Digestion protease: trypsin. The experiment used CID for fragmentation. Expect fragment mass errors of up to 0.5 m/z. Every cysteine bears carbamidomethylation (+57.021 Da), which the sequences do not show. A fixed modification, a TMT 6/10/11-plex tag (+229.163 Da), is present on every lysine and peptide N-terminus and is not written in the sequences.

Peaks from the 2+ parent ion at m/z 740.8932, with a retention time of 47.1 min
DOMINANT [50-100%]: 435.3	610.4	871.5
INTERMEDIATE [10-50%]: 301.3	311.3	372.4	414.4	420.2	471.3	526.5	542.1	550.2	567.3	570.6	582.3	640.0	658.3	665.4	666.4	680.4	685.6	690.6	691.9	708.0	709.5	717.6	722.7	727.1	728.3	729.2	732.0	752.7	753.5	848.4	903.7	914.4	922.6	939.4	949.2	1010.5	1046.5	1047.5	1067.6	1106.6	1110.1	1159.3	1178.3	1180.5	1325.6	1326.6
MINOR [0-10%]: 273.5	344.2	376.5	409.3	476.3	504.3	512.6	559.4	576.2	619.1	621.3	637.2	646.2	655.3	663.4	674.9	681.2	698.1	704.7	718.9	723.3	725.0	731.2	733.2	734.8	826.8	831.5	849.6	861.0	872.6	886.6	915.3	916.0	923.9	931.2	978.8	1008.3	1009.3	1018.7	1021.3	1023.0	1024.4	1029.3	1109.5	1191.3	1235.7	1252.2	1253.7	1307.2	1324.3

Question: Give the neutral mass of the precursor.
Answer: Using (m/z − 1.00728) × 2, the mass is 1479.772 Da.

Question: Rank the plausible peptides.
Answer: {"ALQITDFCQR": "99%"}

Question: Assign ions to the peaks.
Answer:
* 610.4 = y4
* 939.4 = y7 +ITD
* 1067.6 = y8 +Q
* 1180.5 = y9 +L
* 301.3 = b1 +A
* 414.4 = b2 +L
* 871.5 = b6
* 1018.7 = b7 +F
* 732.0 = parent-H2O^2
* 872.6 = b6 13C

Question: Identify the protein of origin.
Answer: Vacuolar protein sorting 13D (Vps13d, B1ART2, Mus musculus), residues 3789 to 3798.

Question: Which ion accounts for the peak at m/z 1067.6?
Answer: m/z 1067.6 is identified as y8, representing the last 8 residues (QITDFCQR), charge 1+.

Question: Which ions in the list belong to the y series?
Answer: y4, y7, y8 and y9.